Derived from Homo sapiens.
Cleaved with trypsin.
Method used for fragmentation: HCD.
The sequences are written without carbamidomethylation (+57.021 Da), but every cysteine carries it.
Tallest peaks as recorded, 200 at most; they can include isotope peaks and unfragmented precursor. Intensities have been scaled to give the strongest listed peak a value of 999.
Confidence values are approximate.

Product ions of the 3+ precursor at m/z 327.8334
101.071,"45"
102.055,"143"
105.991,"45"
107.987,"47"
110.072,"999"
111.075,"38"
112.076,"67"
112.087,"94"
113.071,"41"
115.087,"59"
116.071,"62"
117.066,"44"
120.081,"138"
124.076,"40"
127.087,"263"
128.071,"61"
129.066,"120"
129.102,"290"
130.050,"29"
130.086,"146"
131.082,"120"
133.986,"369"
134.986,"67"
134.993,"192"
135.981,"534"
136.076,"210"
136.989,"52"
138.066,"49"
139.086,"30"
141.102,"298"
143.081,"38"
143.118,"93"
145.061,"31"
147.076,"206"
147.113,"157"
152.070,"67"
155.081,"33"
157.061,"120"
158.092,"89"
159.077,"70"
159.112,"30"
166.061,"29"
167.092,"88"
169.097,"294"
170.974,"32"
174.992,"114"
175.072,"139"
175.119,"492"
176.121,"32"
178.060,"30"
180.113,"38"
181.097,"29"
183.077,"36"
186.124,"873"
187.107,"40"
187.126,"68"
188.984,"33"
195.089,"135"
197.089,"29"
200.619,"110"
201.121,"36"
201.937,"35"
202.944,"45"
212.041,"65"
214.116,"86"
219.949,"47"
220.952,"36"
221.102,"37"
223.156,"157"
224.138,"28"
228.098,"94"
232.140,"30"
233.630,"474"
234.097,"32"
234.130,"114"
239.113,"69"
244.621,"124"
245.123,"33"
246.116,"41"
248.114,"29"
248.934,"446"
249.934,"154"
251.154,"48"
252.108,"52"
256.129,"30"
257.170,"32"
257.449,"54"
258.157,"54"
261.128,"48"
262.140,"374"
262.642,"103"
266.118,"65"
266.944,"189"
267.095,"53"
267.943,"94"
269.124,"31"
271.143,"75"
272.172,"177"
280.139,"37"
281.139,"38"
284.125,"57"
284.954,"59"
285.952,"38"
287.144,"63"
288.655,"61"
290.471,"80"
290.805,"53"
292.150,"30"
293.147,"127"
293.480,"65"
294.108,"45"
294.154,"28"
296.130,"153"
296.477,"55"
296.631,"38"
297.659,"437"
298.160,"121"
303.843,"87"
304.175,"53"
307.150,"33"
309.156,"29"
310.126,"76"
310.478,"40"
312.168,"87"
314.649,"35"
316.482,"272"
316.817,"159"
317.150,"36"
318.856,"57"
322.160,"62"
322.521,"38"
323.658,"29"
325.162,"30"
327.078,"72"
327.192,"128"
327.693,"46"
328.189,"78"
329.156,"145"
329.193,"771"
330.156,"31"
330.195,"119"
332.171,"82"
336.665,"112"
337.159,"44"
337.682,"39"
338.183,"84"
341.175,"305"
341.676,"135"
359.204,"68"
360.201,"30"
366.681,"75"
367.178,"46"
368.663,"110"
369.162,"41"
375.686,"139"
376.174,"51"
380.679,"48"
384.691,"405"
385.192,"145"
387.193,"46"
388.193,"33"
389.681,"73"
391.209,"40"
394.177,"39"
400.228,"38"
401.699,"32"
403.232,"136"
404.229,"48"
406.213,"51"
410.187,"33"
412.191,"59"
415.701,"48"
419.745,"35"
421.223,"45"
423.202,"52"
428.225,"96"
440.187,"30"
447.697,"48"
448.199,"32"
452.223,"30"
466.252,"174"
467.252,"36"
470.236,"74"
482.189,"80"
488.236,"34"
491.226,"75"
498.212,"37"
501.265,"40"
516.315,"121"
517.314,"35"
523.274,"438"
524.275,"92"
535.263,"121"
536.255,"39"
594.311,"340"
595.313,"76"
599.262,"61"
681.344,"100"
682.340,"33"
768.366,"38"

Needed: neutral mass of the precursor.
(m/z − 1.00728) × 3 = 980.478 Da.

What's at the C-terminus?
R (arginine).

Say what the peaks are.
175.119: y1; 272.172: y2; 466.252: y4; 233.630: y4 2+; 523.274: y5; 262.140: y5 2+; 594.311: y6; 297.659: y6 2+; 681.344: y7; 341.175: y7 2+; 384.691: y8 2+; 214.116: b2; 158.092: y1-NH3; 312.168: y3-NH3; 332.171: y7-H2O 2+; 375.686: y8-H2O 2+; 376.174: y8-NH3 2+; 197.089: b2-NH3; 284.125: b3-NH3; 186.124: a2; 322.160: precursor-NH3 3+; 101.071: int(AG-CO); 127.087: int(GP-CO); 129.066: int(AG); 131.082: int(SA-CO); 147.076: int(SS-CO); 155.081: int(GP); 157.061: int(SS-H2O); 159.077: int(SA); 159.112: int(VS-CO); 167.092: int(GH-CO); 169.097: int(VS-H2O); 175.072: int(SS); 187.107: int(VS); 195.089: int(GH); 252.108: int(GHG); 110.072: immonium H; 112.087: immonium R-NH3; 111.075: immonium H isotope; 176.121: y1 isotope; 187.126: a2 isotope; 234.130: y4 2+ isotope; 262.642: y5 2+ isotope; 298.160: y6 2+ isotope; 341.676: y7 2+ isotope; 385.192: y8 2+ isotope; 467.252: y4 isotope; 524.275: y5 isotope; 595.313: y6 isotope

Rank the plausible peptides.
NVSSAGHGPR
Probability correct: 99%
Runners-up: -

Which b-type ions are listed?
b2.

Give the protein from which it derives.
GRB2-associated-binding protein 2 (GAB2, Q9UQC2), residues 130 to 139.

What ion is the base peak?
The peak at m/z 110.072 is assigned to immonium H, which represents the immonium ion of histidine.